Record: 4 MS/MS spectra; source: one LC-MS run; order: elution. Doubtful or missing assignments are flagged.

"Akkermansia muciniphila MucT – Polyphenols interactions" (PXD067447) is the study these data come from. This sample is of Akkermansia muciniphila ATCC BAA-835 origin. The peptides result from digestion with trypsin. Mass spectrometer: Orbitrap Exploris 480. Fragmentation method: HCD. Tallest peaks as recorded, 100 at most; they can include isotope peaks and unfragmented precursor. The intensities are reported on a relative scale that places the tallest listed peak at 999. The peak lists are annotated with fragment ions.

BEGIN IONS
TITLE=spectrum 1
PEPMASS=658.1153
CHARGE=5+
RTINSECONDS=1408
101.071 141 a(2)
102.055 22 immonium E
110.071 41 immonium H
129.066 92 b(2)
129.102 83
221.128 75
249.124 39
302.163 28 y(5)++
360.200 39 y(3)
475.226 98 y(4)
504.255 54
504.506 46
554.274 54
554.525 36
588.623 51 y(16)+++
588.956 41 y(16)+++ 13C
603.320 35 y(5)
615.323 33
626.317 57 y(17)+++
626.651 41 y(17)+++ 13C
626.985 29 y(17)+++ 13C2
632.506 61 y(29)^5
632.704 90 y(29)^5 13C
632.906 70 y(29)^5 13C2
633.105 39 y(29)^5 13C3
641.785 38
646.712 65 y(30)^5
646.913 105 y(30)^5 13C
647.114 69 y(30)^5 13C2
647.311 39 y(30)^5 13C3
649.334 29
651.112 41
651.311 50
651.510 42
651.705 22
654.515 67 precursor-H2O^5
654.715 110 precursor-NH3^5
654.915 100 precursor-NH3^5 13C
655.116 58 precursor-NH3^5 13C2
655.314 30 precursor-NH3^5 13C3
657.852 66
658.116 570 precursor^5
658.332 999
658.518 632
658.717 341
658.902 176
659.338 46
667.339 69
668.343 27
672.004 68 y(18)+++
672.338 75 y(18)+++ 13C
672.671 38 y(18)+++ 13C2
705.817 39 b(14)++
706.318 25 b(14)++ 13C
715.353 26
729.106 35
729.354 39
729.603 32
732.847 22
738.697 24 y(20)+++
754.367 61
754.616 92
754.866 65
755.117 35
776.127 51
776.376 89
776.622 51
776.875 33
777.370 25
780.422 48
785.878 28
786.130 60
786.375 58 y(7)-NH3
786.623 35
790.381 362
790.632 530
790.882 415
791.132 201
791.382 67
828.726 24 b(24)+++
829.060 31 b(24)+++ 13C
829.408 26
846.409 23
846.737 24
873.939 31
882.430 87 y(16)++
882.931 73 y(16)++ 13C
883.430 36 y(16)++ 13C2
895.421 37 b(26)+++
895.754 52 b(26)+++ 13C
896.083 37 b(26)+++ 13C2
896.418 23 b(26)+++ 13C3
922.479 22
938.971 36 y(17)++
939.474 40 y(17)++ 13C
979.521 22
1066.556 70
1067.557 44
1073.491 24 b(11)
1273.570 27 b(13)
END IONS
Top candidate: GAGSTGRLEEDAEHISETERISASAEKDANR - 90%
Modified residues: none | Mass error: -1.7 ppm | Bonds covered: 10 of 30 | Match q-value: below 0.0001 | Precursor neutral mass: 3285.540 Da

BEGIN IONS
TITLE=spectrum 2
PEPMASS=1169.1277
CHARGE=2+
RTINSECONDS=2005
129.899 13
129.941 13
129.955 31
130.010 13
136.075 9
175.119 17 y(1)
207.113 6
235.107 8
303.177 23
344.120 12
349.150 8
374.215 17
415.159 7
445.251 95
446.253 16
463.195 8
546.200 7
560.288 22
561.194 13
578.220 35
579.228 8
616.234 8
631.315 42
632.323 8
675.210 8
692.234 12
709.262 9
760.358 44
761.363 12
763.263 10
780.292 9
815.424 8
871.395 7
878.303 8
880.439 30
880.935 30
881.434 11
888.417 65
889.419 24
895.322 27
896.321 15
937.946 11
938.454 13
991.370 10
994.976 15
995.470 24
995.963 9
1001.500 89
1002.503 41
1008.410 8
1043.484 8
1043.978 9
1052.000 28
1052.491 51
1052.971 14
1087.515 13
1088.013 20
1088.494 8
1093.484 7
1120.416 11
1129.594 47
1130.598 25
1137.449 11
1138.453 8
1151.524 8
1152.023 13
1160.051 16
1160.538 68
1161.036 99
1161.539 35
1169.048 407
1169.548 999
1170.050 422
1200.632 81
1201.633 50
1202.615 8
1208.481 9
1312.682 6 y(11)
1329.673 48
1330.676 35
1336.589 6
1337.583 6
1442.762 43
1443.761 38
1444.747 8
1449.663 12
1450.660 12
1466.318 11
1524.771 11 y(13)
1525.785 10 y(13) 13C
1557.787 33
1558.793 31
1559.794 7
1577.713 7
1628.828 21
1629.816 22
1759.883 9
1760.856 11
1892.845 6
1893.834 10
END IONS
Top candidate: VGSILTELPDSFTPHPTLEKR - 90%
Modified residues: none | Mass error: +1.4 ppm | Bonds covered: 3 of 20 | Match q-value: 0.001 | Precursor neutral mass: 2336.241 Da
Apparently also in the isolation window: YANNDMADLEAKLQEADAAGAR, charge 2, m/z 1169.04; its peaks: b(2) 235.107 | y(3) 303.177 | b(3) 349.150 | y(4) 374.215 | y(5) 445.251 | b(5) 578.220 | y(7) 631.315 | y(8) 760.358 | b(7) 780.292 | y(9) 888.417 | b(8) 895.322 | y(10) 1001.500 | b(9) 1008.410 | y(11) 1129.594 | b(10) 1137.449 | y(12) 1200.632 | b(11) 1208.481 | y(13) 1329.673 | b(13) 1449.663 | y(15) 1557.787 | b(14) 1577.713

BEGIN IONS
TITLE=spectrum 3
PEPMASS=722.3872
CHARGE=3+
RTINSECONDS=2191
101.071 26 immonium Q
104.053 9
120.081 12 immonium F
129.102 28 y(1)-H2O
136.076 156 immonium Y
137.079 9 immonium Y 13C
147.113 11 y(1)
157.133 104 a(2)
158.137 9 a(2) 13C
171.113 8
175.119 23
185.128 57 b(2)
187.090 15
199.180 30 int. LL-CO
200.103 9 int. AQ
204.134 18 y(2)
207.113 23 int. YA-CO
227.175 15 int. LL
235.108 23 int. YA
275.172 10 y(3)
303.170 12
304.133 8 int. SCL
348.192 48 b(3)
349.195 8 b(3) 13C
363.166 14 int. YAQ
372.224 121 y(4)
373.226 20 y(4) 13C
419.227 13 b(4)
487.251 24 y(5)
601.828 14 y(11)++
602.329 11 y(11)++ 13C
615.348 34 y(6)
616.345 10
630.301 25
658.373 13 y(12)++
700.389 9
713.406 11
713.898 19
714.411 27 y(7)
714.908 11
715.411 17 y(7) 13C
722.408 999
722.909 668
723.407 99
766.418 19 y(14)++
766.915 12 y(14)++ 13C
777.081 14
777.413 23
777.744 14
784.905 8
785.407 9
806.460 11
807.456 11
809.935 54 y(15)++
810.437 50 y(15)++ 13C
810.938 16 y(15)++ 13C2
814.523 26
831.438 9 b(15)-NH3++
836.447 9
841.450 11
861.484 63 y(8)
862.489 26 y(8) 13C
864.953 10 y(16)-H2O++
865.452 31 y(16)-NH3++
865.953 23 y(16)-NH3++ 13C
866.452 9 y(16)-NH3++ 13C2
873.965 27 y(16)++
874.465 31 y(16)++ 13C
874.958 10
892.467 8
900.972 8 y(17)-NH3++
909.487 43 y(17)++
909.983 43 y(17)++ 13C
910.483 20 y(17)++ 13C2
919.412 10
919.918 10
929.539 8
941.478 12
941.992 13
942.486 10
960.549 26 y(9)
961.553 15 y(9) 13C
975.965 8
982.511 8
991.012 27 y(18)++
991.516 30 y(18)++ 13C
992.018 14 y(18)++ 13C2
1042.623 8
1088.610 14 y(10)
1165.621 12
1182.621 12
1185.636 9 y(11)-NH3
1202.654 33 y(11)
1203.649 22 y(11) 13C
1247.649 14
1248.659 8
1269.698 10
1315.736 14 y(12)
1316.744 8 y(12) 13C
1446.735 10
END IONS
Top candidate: ALYAQSCLLNQVFVKDPAGK - 99%
Modified residues: none | Mass error: +2.2 ppm | Bonds covered: 17 of 19 | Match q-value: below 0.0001 | Precursor neutral mass: 2164.140 Da
Apparently also in the isolation window: MNRLDQLATLLR, charge 2, m/z 722.41; its peaks: y(1) 175.119 | b(5) 630.301 | y(8) 929.539 | b(8) 942.486 | y(9) 1042.623 | b(11) 1269.698

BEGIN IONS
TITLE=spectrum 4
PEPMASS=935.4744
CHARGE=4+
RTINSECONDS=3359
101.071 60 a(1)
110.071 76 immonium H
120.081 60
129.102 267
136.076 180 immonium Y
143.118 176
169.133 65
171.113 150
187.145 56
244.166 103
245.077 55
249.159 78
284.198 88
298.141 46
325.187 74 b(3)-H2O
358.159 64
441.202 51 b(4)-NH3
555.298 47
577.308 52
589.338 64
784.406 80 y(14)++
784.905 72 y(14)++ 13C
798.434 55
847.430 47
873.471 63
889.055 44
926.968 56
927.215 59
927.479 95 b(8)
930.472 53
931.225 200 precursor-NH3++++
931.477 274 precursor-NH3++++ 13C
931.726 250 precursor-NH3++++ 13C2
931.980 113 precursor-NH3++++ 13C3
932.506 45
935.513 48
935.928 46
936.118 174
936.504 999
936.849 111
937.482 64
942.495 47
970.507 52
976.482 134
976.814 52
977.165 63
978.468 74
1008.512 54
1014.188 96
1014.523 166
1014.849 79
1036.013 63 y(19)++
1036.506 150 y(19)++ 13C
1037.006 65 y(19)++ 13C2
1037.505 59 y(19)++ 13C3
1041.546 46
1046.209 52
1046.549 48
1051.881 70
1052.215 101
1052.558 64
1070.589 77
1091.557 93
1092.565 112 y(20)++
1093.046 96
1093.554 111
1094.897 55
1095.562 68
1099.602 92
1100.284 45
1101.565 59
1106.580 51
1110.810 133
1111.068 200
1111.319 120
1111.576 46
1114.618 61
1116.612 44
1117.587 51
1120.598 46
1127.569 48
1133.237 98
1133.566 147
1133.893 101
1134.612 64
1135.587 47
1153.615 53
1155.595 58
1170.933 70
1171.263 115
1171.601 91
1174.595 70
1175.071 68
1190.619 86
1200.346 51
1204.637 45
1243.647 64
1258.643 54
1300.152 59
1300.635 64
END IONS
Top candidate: QTIDELLNTINHYLGMSIDLGRAPTPEEIEEAR - 60%
Precursor neutral mass: 3737.868 Da